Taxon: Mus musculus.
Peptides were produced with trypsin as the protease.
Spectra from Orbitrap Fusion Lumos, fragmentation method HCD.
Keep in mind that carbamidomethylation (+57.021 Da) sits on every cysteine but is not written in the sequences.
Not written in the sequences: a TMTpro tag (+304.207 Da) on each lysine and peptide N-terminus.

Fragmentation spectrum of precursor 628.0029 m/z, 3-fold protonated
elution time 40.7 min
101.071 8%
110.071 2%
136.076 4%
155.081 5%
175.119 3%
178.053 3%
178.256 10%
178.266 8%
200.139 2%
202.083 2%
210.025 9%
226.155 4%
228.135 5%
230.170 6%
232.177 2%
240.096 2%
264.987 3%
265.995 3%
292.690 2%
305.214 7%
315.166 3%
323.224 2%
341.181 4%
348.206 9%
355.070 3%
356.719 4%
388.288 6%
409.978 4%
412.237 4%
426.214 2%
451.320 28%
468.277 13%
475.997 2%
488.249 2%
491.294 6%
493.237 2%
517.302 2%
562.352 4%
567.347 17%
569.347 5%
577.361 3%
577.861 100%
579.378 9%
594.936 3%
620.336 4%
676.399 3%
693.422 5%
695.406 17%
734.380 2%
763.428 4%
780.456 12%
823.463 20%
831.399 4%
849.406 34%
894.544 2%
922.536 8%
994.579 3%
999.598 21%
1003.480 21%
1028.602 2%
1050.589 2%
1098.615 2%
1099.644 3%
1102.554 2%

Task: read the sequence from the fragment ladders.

Precursor record: m/z 628.0029 | charge 3+ | neutral mass 1880.987 Da.

The y series goes from the C-terminus, and its starting value is water plus a proton (19.018):
y1 451.320: +432.302 = K(+304.21)
y2 579.378: +128.058 = Q
y3 693.422: +114.044 = N
y4 780.456: +87.034 = S
How far from the last y ion to MH+? 1101.54 = a gap, left open

b-ion series, N-terminus onward, starting at 1.007 (a proton):
b1 491.294: +490.287 = W with the terminal +304.21
b2 620.336: +129.042 = E
b ion 734.380: +114.044 = maybe N, or G + G
b ion 849.406: +115.026 = D
b ion 1003.480: +154.074 = a gap, perhaps G + P
b ion 1102.554: +99.074 = V

These singly charged ions give only part of the sequence: WE<gap 114.044>D<gap 154.074>VSNQK.

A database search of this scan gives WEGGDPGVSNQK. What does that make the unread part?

114.044: GG, 114.043 by calculation
154.074: PG, 154.074 by calculation
Its calculated mass is 1880.988 Da, and the precursor gives 1880.987.

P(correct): 0.99
Peak identities:
imm. Q	101.07
intact tag	305.21
internal-PGVS	341.18
y1	451.32
b1	491.29
y7++	517.30
y2-NH3	562.35
y2	579.38
b2	620.34
y3-NH3	676.40
y3	693.42
b4	734.38
y4-NH3	763.43
y4	780.46
b5-H2O	831.40
b5	849.41
b7	1003.48
b8	1102.55